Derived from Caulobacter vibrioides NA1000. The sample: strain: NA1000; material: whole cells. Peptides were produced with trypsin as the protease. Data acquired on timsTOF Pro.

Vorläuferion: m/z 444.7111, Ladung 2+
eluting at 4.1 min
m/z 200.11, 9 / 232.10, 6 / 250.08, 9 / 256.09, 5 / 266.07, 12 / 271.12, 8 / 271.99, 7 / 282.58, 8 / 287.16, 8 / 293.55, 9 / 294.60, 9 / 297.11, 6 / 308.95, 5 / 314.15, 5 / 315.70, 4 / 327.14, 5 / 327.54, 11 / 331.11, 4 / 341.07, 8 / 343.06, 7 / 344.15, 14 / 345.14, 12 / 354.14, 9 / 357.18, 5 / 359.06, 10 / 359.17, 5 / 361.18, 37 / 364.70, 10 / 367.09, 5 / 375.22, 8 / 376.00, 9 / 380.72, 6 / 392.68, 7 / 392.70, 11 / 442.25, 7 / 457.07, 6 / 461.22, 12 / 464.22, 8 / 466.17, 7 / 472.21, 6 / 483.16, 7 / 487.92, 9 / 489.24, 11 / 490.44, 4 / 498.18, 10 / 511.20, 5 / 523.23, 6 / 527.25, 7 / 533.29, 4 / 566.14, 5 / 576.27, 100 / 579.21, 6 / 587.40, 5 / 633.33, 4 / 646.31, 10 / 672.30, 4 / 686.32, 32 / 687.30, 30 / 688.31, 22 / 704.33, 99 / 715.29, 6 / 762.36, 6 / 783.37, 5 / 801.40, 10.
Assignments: 361.18: y3, 489.24: y4, 576.27: y5, 704.33: y6, 344.15: y3-NH3, 686.32: y6-H2O, 687.30: y6-NH3, 783.37: y7-H2O
Top candidate: SPQSQGER
Confidence: very high, 99%
Chemical formula: C34H57N13O15; Calculated mass: 887.4097 Da; Precursor error: -2.3 ppm; Share of listed intensity explained: 44%; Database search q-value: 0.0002; Protein match: Nucleotidyltransferase-like domain-containing protein (CCNA_00992, A0A0H3C579); Residues: 50-57; Species: Caulobacter vibrioides; Precursor neutral mass: 887.408 Da; Residues the ladder does not order: S1-P2, G6-R8